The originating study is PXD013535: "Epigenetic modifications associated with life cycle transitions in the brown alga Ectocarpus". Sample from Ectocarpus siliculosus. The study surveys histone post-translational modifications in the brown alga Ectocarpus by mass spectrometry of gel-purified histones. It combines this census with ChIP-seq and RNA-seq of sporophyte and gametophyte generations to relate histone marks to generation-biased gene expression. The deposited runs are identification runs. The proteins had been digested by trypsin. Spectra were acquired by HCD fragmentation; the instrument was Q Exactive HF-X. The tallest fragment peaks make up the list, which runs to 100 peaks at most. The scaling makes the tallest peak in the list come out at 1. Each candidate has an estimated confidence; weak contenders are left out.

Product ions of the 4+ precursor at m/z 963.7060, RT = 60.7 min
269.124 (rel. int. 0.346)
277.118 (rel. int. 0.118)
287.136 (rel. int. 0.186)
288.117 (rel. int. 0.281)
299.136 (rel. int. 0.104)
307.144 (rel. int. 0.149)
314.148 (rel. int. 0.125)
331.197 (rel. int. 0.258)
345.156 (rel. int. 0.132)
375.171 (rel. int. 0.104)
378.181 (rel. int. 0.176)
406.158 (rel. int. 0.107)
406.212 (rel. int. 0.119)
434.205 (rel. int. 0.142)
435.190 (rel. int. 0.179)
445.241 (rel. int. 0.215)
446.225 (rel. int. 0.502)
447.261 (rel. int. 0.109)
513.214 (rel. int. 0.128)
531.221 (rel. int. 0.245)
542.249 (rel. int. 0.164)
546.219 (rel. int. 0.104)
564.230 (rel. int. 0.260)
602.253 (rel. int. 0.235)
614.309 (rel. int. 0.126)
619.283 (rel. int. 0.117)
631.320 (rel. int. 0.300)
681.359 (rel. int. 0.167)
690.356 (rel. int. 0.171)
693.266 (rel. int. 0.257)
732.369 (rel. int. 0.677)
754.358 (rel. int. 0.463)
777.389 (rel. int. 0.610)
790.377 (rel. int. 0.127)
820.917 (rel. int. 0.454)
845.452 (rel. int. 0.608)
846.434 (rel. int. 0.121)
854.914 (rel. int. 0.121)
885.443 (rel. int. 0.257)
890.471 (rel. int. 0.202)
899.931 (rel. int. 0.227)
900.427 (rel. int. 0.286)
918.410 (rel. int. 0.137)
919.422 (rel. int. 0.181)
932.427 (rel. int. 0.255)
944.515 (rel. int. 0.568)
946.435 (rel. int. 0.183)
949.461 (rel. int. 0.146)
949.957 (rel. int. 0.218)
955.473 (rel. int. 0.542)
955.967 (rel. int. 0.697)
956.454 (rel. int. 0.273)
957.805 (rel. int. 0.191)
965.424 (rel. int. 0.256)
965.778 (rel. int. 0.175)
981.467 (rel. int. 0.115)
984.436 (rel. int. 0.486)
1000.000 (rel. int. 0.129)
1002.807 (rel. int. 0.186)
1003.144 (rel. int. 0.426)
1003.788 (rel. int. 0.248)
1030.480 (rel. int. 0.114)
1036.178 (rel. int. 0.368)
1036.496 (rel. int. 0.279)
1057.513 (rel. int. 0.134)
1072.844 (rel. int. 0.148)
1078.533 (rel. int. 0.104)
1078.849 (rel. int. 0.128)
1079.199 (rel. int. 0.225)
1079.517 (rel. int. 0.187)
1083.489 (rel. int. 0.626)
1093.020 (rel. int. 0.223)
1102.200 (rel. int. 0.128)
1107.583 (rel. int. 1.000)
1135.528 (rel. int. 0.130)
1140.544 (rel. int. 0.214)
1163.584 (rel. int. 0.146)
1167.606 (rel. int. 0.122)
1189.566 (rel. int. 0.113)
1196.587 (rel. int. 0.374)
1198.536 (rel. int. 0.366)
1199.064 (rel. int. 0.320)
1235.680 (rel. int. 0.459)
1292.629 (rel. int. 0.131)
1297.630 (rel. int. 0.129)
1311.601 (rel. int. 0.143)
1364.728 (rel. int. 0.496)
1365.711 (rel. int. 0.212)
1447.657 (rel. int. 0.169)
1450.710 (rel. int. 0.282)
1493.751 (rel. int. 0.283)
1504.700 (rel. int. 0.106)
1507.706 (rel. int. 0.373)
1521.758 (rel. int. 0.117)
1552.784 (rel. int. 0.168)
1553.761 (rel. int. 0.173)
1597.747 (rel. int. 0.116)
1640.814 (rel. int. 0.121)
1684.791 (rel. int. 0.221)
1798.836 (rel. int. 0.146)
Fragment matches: 307.144 = y2; 378.181 = y3; 614.309 = y5; 1083.489 = y9; 542.249 = y9^2+; 1311.601 = y11; 1507.706 = y13; 754.358 = y13^2+; 1798.836 = y16; 899.931 = y16^2+; 1057.513 = y19^2+; 1002.807 = y27^3+; 1078.533 = y29^3+; 1102.200 = y30^3+; 949.461 = y35^4+; 287.136 = b4; 434.205 = b5; 619.283 = b7; 1553.761 = b15; 777.389 = b15^2+; 1189.566 = y22-H2O^2+; 269.124 = b4-H2O; 531.221 = b6-NH3; 602.253 = b7-NH3; 406.212 = a5; 314.148 = int NAQ; 900.427 = y16^2+ isotope; 1003.144 = y27^3+ isotope
Top hit: GASAFNAQVIVM(+15.99)NHPGQISN(+0.98)GYAPVLDC(+57.02)HTAHVAC(+57.02)K [moderate]; GASAFNAQVIVM(+15.99)N(+0.98)HPGQISNGYAPVLDC(+57.02)HTAHVAC(+57.02)K [very weak]
Same sequence; the site is what is uncertain.